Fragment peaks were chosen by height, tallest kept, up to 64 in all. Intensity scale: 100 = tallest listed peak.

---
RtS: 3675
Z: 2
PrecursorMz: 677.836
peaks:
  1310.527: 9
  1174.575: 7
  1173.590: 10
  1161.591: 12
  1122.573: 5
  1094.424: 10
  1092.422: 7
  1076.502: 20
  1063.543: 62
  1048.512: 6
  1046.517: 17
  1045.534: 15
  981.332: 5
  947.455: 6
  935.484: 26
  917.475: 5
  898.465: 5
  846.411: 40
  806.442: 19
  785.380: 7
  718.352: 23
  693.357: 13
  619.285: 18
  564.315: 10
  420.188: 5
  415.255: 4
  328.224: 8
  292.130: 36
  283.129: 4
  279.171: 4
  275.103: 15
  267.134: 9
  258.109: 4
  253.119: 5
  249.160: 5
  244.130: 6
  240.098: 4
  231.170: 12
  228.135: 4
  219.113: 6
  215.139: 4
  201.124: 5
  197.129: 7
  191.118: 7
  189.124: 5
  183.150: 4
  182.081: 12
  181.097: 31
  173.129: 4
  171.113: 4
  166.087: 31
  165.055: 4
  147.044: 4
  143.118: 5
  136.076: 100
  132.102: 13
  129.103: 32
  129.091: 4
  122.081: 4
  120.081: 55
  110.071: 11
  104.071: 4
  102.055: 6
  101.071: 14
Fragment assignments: 101.071 immonium Q; 102.055 immonium E; 120.081 immonium F; 136.076 immonium Y; 166.087 y1; 240.098 int. QE-H2O; 258.109 int. QE; 275.103 b2-NH3; 279.171 y2; 292.130 b2; 420.188 b3; 564.315 y4; 693.357 y5; 806.442 y6; 917.475 y7-H2O; 935.484 y7; 947.455 b7; 1045.534 y8-H2O; 1046.517 y8-NH3; 1048.512 a8; 1063.543 y8; 1076.502 b8; 1173.590 y9-H2O; 1174.575 y9-NH3
Proposed sequence: YQQELERELF (confident)
Modifications: none; Elemental formula: C61H91N15O20; Calculated mass: 1353.6565 Da; Bonds covered: 8 of 9; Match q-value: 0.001; Protein's organism: Homo sapiens; Neutral mass: 1353.657 Da; Order taken from the database: Y1-Q2

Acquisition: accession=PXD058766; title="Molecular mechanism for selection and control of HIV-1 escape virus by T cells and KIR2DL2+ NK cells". The study covers Homo sapiens and Human immunodeficiency virus 1. Sample details: strain: CD4.221-C*12:02; material: B lymphoblastoid cells; treatment: HIV-1 NL4-3 PolV472A infection; genotype: virus Pol V472A mutant; time: 3 days post infection; extract: HLA class I peptides (W6/32 immunoprecipitation); fraction: even fraction pool. No protease step here; the peptides were measured undigested. Instrument: Q Exactive HF.